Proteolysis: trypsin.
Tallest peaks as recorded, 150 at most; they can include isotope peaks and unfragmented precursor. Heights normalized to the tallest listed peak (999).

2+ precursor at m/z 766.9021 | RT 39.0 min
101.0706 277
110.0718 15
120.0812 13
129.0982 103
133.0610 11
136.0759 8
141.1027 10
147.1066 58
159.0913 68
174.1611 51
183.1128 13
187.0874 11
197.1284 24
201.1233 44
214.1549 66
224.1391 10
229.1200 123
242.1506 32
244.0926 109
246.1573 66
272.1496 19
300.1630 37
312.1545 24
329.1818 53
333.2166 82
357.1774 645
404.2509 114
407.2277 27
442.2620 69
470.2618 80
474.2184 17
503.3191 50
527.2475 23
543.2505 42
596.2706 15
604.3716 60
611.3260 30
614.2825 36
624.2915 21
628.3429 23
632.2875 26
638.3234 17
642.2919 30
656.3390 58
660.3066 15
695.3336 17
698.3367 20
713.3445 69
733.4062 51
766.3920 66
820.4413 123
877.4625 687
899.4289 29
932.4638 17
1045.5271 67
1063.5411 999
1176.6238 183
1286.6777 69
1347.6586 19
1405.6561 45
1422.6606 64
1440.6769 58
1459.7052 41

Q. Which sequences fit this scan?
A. LDQIWGSETVASVK - 99%

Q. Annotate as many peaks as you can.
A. 101.0706 immonium Q, 159.0913 immonium W, 201.1233 a2, 214.1549 QI-CO internal, 229.1200 b2, 242.1506 QI internal, 244.0926 DQ internal, 329.1818 a3, 333.2166 y3, 357.1774 b3, 404.2509 y4, 470.2618 b4, 503.3191 y5, 604.3716 y6, 628.3429 a5, 656.3390 b5, 733.4062 y7, 820.4413 y8, 877.4625 y9, 1045.5271 y10-H2O, 1063.5411 y10, 1176.6238 y11, 1286.6777 y12-H2O